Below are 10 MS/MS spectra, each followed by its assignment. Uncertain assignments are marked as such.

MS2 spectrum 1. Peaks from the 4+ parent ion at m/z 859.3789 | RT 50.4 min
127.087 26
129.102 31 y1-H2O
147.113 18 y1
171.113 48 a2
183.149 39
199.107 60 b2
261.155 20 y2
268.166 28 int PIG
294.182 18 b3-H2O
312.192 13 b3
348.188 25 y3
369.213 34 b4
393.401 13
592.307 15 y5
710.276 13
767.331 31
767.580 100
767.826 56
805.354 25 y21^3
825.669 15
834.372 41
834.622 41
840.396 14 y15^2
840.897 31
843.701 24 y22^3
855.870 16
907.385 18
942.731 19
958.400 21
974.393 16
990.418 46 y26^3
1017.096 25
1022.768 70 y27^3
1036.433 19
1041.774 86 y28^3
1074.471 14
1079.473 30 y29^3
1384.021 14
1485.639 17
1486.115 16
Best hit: TPIGPPNNDDSRSC[+57.0215]EDSSSPRTQC[+57.0215]PSPFSNK
Estimated confidence: 90%
Molecular formula: C138H216N44O55S2; Calculated monoisotopic mass: 3433.4899 Da; Observed mass: 3433.486 Da

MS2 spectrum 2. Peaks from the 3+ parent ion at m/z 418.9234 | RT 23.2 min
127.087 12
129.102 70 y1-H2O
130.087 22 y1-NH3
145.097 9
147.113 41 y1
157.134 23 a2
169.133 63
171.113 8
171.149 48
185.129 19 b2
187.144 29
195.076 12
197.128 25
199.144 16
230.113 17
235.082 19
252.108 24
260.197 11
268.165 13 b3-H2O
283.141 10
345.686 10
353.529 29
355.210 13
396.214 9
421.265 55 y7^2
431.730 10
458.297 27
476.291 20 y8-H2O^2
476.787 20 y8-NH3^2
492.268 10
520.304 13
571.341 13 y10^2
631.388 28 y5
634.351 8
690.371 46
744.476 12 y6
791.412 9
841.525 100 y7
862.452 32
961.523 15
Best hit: LATQPLAERKK
Estimated confidence: 95%
Molecular formula: C55H99N17O16; Calculated monoisotopic mass: 1253.7456 Da; Observed mass: 1253.748 Da

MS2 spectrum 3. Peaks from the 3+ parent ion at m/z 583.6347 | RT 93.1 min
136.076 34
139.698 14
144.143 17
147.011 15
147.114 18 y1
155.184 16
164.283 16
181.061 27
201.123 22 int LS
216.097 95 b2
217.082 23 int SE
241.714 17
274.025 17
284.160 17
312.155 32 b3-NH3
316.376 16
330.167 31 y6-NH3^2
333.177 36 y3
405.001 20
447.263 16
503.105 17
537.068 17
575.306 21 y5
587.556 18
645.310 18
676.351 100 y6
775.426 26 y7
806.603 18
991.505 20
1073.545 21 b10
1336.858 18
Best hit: SQLSELTNTVTELGEK
Estimated confidence: 90%
Molecular formula: C73H125N19O30; Calculated monoisotopic mass: 1747.8840 Da; Observed mass: 1747.882 Da

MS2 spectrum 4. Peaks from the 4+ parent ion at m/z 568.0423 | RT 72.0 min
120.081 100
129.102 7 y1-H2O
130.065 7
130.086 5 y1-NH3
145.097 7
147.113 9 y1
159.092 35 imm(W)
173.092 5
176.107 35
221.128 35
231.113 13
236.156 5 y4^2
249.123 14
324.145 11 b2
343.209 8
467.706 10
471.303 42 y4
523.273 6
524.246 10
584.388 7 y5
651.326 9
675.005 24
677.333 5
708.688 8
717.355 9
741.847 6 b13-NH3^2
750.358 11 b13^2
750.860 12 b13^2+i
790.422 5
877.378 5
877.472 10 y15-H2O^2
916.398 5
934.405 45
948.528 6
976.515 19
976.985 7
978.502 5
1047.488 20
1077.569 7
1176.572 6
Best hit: WHSSLVRNMTSAEWLPARK
Estimated confidence: 80%
Observed mass: 2268.140 Da

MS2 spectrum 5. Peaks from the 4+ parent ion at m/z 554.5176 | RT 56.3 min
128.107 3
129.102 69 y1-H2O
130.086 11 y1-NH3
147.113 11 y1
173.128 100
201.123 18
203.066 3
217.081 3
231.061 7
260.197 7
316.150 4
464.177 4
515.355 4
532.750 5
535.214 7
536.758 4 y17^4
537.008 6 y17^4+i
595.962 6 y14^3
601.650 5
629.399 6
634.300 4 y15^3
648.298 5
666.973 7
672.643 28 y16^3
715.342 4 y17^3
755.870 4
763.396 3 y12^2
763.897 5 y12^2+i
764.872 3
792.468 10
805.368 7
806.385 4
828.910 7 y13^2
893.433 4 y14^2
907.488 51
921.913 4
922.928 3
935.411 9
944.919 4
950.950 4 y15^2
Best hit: AKDDEMIRLQSSYRDMEK
Estimated confidence: 90%
Molecular formula: C91H151N27O33S2; Calculated monoisotopic mass: 2214.0409 Da; Observed mass: 2214.041 Da

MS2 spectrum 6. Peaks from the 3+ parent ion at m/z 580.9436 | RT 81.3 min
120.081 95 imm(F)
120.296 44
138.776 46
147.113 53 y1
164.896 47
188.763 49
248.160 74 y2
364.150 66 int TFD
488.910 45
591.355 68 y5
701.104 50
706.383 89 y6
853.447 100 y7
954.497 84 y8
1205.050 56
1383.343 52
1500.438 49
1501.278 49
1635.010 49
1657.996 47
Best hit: ENENSNVTFDMLVTK
Estimated confidence: 90%
Molecular formula: C73H117N19O28S; Calculated monoisotopic mass: 1739.8036 Da; Observed mass: 1739.809 Da

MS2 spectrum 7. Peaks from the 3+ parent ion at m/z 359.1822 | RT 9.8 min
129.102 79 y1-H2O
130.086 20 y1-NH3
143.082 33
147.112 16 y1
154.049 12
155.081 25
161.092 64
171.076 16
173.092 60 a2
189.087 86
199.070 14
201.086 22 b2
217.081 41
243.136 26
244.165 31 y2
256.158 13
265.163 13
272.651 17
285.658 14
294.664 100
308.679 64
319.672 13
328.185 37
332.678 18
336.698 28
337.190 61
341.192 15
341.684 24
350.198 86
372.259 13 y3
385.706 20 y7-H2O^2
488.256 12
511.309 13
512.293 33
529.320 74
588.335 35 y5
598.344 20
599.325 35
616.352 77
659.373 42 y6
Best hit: AESEASEKPK
Estimated confidence: 90%
Molecular formula: C44H74N12O19; Calculated monoisotopic mass: 1074.5193 Da; Observed mass: 1074.525 Da

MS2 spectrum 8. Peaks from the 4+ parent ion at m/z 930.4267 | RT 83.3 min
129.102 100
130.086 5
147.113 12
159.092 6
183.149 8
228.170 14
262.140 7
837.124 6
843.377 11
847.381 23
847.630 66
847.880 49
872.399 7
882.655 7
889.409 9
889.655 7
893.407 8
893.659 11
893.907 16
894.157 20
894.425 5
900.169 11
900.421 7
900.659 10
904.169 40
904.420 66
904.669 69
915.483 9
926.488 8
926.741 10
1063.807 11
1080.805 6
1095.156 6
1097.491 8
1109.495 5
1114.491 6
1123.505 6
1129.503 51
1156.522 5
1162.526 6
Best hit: no peptide assigned
Observed mass: 3717.678 Da

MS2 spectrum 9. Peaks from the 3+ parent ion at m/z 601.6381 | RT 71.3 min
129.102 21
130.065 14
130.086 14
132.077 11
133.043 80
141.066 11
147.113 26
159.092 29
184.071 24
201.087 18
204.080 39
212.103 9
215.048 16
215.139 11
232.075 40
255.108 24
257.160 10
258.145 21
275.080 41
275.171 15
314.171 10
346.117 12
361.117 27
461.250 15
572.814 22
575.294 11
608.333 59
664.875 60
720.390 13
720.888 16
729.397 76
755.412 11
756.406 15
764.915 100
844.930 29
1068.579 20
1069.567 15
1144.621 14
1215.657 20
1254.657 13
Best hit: no reliable match
Observed mass: 1801.892 Da

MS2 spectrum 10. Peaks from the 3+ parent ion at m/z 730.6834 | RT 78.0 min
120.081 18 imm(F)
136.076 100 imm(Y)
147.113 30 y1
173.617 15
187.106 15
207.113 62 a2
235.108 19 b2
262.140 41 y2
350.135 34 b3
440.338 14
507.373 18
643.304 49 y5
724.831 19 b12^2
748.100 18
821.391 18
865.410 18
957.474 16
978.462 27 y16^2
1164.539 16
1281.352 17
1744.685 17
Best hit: YADLSHNRVNDYVFSFDK
Estimated confidence: 90%
Molecular formula: C99H140N26O31; Calculated monoisotopic mass: 2189.0178 Da; Observed mass: 2189.028 Da

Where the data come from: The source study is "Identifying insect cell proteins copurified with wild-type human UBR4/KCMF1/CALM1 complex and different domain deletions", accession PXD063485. Biological source: Trichoplusia ni. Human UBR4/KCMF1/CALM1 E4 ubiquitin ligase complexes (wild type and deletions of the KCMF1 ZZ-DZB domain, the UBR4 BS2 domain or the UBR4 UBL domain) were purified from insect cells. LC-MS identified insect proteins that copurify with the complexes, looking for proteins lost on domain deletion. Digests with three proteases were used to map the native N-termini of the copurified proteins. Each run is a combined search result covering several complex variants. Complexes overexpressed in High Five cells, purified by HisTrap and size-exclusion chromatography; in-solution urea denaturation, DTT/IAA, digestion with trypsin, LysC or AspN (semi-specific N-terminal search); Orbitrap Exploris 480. Experimental condition: strain: High Five cells; material: purified recombinant human UBR4/KCMF1/CALM1 complex with copurified insect proteins; extract: HisTrap affinity and size-exclusion purification. Enzyme used for proteolysis: trypsin. Mass spectrometer: Orbitrap Exploris 480. Fragmentation method: HCD.